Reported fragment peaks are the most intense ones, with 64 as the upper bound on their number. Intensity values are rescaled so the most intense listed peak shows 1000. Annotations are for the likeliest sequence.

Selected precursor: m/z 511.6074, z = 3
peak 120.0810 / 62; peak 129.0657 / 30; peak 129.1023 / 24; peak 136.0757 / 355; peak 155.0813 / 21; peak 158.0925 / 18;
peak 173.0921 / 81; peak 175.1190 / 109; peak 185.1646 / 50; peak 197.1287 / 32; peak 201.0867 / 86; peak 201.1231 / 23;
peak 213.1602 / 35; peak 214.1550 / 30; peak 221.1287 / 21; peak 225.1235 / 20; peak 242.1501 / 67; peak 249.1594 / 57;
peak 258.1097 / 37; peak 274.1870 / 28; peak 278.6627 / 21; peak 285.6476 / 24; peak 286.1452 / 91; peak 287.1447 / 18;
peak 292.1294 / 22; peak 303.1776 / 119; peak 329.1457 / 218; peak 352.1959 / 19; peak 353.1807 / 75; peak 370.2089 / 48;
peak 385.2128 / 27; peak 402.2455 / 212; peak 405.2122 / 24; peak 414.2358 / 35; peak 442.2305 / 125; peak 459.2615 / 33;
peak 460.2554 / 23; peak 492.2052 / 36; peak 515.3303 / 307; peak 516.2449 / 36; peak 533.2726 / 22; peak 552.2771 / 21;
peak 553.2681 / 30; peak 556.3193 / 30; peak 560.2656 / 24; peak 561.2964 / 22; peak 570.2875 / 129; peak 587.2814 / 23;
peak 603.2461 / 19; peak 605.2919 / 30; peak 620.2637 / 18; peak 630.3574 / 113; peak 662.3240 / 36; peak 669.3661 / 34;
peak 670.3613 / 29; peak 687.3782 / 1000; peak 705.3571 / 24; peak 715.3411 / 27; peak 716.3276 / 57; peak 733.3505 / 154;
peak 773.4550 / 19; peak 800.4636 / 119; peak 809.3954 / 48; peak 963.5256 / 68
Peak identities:
* 687.3782 = y6
* 136.0757 = imm(Y)
* 515.3303 = y4
* 329.1457 = b3
* 402.2455 = y3
* 733.3505 = b6
* 570.2875 = b5
* 442.2305 = b4
* 303.1776 = y2
* 800.4636 = y7
* 630.3574 = y5
* 175.1190 = y1
* 201.0867 = b2
* 173.0921 = a2
* 963.5256 = y8
* 242.1501 = int(QI)
* 716.3276 = b6-NH3
* 185.1646 = int(LV-CO)
* 370.2089 = int(QIQ)
* 258.1097 = int(EQ)
* 414.2358 = a4
* 213.1602 = int(LV)
* 669.3661 = y6-H2O
* 214.1550 = int(QI-CO)
* 715.3411 = b6-H2O
* 405.2122 = int(IQY)
* 705.3571 = a6
* 292.1294 = int(QY)
* 533.2726 = int(QIQY)
* 552.2771 = b5-H2O
* 158.0925 = y1-NH3
Possible peptides: {"AEQIQYIGDLVQR": "99%"}
Modifications: none; Calculated mass: 1531.7995 Da; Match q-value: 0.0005; Observed mass: 1531.800 Da; Order not shown by the fragments: A1-E2

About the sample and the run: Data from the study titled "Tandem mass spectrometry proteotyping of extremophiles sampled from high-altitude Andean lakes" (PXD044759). Conditions of this sample: organism: unclassified Chromatiaceae bacterium; strain: isolate SS13; material: cells. The proteins were cleaved with trypsin. MS/MS acquired on Q Exactive HF.